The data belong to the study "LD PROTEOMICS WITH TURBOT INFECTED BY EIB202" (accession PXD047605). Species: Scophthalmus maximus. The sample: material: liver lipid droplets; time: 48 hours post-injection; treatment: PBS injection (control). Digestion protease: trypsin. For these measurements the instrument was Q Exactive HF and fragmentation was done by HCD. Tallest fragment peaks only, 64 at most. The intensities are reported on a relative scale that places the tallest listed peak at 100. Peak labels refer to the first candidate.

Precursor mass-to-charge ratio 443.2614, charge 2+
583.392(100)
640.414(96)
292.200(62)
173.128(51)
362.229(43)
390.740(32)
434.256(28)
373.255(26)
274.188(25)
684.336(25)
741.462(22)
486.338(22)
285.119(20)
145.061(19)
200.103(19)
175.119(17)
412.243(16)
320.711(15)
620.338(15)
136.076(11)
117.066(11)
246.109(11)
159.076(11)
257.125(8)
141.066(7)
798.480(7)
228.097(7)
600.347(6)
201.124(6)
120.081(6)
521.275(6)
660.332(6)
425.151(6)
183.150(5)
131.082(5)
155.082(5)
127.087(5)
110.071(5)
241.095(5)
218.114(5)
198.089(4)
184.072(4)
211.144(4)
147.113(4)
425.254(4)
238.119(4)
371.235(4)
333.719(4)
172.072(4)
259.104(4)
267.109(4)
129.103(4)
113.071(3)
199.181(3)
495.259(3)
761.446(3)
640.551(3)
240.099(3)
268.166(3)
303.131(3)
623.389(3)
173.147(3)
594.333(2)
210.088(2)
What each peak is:
175.119 → y1 +R
274.188 → y2 +V
373.255 → y3 +V
486.338 → y4 +L
583.392 → y5 +P
292.200 → y5²⁺
640.414 → y6 +G
320.711 → y6²⁺
741.462 → y7 +T
371.235 → y7²⁺
798.480 → y8 +G
145.061 → b2 +SG
246.109 → b3 +T
303.131 → b4 +G
623.389 → y6-NH3
362.229 → y7-H2O²⁺
390.740 → y8-H2O²⁺
228.097 → b3-H2O
285.119 → b4-H2O
495.259 → b6-H2O
117.066 → a2
218.114 → a3
434.256 → p-H2O²⁺
127.087 → internal GP-CO
131.082 → internal GT-CO
141.066 → internal GT-H2O
155.082 → internal GP
159.076 → internal GT
183.150 → internal PL-CO
211.144 → internal PL
268.166 → internal GPL
Peptide call: SGTGPLVVR
Estimated probability: 99%
Close rivals: nothing close
Modifications: none
Calculated monoisotopic mass: 884.5080 Da
Precursor error: +0.3 ppm
Explained intensity: 71%
Backbone bonds with an ion: 8 of 8
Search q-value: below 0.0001
Observed mass: 884.508 Da
Order not shown by the fragments: none